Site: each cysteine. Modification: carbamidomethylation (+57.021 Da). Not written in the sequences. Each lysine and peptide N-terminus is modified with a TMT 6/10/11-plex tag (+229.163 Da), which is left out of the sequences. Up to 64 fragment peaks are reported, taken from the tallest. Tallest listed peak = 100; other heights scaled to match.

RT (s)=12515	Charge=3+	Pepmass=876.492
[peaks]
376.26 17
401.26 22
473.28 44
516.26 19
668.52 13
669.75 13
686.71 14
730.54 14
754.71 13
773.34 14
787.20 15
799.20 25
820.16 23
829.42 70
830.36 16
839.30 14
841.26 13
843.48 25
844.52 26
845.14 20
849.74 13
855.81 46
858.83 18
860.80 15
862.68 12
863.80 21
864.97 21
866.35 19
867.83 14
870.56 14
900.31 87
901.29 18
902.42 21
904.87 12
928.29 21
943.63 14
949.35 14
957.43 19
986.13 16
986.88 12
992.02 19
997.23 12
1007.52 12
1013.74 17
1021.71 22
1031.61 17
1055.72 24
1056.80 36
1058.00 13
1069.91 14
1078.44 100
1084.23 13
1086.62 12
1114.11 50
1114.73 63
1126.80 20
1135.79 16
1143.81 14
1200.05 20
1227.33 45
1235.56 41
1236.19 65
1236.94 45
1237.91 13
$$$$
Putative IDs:
- QDLQDLLIAKEEQEDLLR [99%]
Monoisotopic mass: 2626.4583 Da; Intensity explained: 49%; Bonds covered: 14 of 17; Protein: Cingulin-like 1 (Cgnl1, A0ABK0LKA5); Residues: 730-747; Protein's organism: Rattus norvegicus; Neutral mass: 2626.454 Da; Stretches of unproven order: Q4-D5, A9-K10
Peak labels:
1078.44 y16++
900.31 y13++
829.42 b5
1114.11 b15++
1227.33 b17++
473.28 b2
1056.80 b14++
843.48 y12++
799.20 b10++
1055.72 b7
1021.71 y15++
401.26 y3
928.29 b12++
863.80 b11++
902.42 y7
516.26 y4
992.02 b13++
1031.61 y8
830.36 b5 isotope
1135.79 y17++
787.20 y11++
870.56 precursor-H2O+++
773.34 y6
730.54 y10++

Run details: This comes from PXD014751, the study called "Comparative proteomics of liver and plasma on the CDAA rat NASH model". Derived from Rattus norvegicus. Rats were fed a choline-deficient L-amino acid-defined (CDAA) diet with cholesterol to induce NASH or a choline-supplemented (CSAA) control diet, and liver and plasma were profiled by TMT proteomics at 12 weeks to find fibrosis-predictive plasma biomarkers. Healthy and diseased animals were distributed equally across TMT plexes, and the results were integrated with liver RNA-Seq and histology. Proteins were cut into peptides with trypsin. Instrument: Orbitrap Fusion Lumos, CID. Expect fragment mass errors of up to 0.5 m/z.